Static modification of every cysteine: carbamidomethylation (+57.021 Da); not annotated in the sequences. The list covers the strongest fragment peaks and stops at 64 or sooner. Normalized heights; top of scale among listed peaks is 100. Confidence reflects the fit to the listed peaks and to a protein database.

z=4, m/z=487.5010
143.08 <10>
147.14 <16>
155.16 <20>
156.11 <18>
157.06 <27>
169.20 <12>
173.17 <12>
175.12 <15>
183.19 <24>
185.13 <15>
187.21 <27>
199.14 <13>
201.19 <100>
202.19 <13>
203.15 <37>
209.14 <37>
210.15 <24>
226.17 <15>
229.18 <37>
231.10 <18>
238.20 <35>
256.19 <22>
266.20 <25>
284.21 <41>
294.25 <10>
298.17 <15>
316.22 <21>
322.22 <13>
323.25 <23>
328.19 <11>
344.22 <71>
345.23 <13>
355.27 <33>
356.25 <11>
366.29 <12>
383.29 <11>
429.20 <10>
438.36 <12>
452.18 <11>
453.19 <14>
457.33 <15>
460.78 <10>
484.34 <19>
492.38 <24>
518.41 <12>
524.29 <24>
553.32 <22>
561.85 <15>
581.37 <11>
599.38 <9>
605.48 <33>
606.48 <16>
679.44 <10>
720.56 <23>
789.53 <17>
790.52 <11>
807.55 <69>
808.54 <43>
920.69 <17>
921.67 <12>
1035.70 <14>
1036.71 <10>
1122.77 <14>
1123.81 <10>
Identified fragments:
147.14 → y1+ +K
284.21 → y2+ +H
355.27 → y3+ +A
492.38 → y4+ +H
605.48 → y5+ +L
720.56 → y6+ +D
807.55 → y7+ +S
920.69 → y8+ +L
1035.70 → y9+ +D
518.41 → y9++
229.18 → b2+ +LD
344.22 → b3+ +D
457.33 → b4+ +L
266.20 → y2-H2O+
789.53 → y7-H2O+
201.19 → a2+
316.22 → a3+
561.85 → y10++ or b11-H2O++
356.25 → y3+ M+1
606.48 → y5+ M+1
790.52 → y7-H2O+ M+1
808.54 → y7+ M+1
921.67 → y8+ M+1
1036.71 → y9+ M+1
Top candidate: LDDLPGTLSDLSDLHAHK (0.99)
Mods: none
Formula: C84H135N23O30
Theoretical neutral mass: 1945.9745 Da
Precursor mass error: +0.2 ppm
Share of listed intensity explained: 50%
Bonds covered: 12 of 17
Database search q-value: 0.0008
Order not shown by the fragments: L1-D2, P5-S9

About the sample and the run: The peptides result from digestion with trypsin. Fragmentation method: HCD. The fragment scans are low resolution (about ±0.5 m/z).